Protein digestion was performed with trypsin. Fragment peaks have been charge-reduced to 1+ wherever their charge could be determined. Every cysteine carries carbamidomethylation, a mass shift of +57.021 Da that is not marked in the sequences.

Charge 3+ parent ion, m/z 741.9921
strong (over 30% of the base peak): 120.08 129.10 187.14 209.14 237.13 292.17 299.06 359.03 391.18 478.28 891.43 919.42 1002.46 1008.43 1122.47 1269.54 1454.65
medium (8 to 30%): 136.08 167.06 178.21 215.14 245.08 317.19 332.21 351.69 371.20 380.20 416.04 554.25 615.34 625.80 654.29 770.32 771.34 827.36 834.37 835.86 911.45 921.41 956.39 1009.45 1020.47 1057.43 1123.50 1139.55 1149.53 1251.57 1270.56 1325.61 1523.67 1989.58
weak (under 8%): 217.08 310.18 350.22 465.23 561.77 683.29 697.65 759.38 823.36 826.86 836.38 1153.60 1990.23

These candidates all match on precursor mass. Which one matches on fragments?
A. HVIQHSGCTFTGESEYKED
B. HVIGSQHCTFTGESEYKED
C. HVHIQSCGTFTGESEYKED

HVIQHSGCTFTGESEYKED, option A.

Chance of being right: 99%
Peak assignments:
imm(F)	120.08
imm(Y)	136.08
a2	209.14
int ES	217.08
b2	237.13
y2-H2O	245.08
int YK	292.17
b3-H2O	332.21
b3	350.22
b6^2	351.69
b7-H2O^2	371.20
b7^2	380.20
y3	391.18
b4	478.28
y4	554.25
b5	615.34
b11-H2O^2	625.80
b12-H2O^2	654.29
y5	683.29
b7	759.38
y6	770.32
b14^2	771.34
b15-H2O^2	826.86
b15-NH3^2	827.36
b15^2	835.86
a8	891.43
b8	919.42
y8	956.39
b9-H2O	1002.46
b9	1020.47
y9	1057.43
b10-H2O	1149.53
b11-NH3	1251.57
b12	1325.61
b13	1454.65
b14-H2O	1523.67